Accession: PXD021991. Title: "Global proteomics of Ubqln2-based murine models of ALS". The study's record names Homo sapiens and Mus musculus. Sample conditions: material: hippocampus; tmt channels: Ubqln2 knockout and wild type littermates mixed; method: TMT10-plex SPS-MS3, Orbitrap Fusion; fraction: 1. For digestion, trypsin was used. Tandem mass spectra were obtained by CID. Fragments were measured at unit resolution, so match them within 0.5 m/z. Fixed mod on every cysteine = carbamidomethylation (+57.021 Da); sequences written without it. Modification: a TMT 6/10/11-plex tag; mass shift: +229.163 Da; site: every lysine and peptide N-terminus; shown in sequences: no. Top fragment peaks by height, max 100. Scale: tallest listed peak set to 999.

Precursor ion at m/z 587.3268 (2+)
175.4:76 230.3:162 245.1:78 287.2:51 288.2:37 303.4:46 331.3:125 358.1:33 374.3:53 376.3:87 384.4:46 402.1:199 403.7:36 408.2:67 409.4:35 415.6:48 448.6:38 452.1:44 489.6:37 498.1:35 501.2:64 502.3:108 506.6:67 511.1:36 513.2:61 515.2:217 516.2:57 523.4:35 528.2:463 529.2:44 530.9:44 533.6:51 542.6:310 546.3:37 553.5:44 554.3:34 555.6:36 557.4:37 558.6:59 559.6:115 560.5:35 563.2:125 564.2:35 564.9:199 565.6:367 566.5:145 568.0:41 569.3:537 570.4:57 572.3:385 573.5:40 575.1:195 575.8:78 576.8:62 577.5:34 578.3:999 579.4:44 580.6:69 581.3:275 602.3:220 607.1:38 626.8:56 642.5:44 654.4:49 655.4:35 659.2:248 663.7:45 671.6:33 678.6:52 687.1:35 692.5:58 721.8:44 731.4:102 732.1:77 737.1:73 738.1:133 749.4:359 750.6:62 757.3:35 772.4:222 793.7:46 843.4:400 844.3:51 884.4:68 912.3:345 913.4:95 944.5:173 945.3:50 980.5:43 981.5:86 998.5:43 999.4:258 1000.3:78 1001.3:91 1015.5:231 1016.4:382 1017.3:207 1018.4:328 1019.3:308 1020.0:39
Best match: TAISFYSR (prob. 99%)
Modified residues: only the fixed ones
Molecular formula: C51[13C]4H85N12[15N]O15
Matched intensity: 36%
Bond coverage: 7 of 7
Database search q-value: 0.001
Source protein: Intermembrane lipid transfer protein VPS13A (Vps13a, Q5H8C4)
Location: 1824-1831
Species: Mus musculus
Identified fragments: 331.3 -> b_1+, 402.1 -> b_2+, 515.2 -> b_3+, 516.2 -> b_3+ isotope, 572.3 -> y_4+, 578.3 -> prec-H2O++, 602.3 -> b_4+, 659.2 -> y_5+, 731.4 -> b_5-H2O+, 749.4 -> b_5+, 772.4 -> y_6+, 843.4 -> y_7+, 844.3 -> y_7+ isotope, 912.3 -> b_6+, 913.4 -> b_6+ isotope, 981.5 -> b_7-H2O+, 999.4 -> b_7+, 1000.3 -> b_7+ isotope